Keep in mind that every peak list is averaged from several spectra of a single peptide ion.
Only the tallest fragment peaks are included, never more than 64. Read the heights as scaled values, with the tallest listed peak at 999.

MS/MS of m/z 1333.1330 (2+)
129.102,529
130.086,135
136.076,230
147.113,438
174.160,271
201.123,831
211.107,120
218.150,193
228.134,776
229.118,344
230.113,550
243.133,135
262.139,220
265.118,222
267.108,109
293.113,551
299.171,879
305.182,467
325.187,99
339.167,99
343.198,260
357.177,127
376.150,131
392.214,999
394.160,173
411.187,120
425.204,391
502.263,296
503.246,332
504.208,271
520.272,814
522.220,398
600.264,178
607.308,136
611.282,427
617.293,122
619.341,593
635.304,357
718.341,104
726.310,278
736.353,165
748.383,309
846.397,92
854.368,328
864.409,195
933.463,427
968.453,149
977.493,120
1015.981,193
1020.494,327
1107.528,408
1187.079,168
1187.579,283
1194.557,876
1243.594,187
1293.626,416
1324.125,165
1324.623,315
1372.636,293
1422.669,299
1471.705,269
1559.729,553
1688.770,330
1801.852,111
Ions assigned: {"392.214": "y(4)", "1194.557": "y(12)", "201.123": "y(2)-NH3", "520.272": "y(5)", "228.134": "int. VQ", "619.341": "y(6)", "1559.729": "y(15)", "293.113": "b(2)", "230.113": "int. TQ", "129.102": "y(1)-H2O", "305.182": "y(3)", "147.113": "y(1)", "933.463": "y(9)", "1293.626": "y(13)", "1107.528": "y(11)", "522.220": "b(4)", "635.304": "b(5)", "229.118": "int. EV", "503.246": "y(5)-NH3", "1688.770": "y(16)", "1020.494": "y(10)", "1324.623": "prec-NH3++", "748.383": "y(7)", "1422.669": "y(14)", "502.263": "y(5)-H2O", "1372.636": "b(11)", "1187.579": "y(22)++ 13C", "504.208": "b(4)-H2O", "1471.705": "b(12)", "343.198": "int. TQI", "136.076": "imm. Y", "265.118": "a(2)", "864.409": "b(7)", "218.150": "y(2)", "1015.981": "y(19)++", "1243.594": "b(10)", "394.160": "b(3)", "1187.079": "y(22)++", "736.353": "b(6)", "1324.125": "prec-H2O++", "607.308": "a(5)", "130.086": "y(1)-NH3", "243.133": "int. IE", "376.150": "b(3)-H2O", "357.177": "int. QEV", "617.293": "b(5)-H2O", "977.493": "b(8)", "211.107": "int. EV-H2O", "1801.852": "y(17)", "267.108": "int. EH", "718.341": "b(6)-H2O", "339.167": "int. QEV-H2O", "325.187": "int. TQI-H2O", "846.397": "b(7)-H2O"}
Likeliest peptide: YETQITQIEHEVSSSGQEVQSSAK, high
Source protein: Keratin, type I cytoskeletal 9 (KRT9, P35527); Protein positions: 345-368; Species: Homo sapiens; Residues whose order the peaks leave open: Y1-E2, G16-Q17

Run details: The material is from Homo sapiens. Ions fragmented via HCD.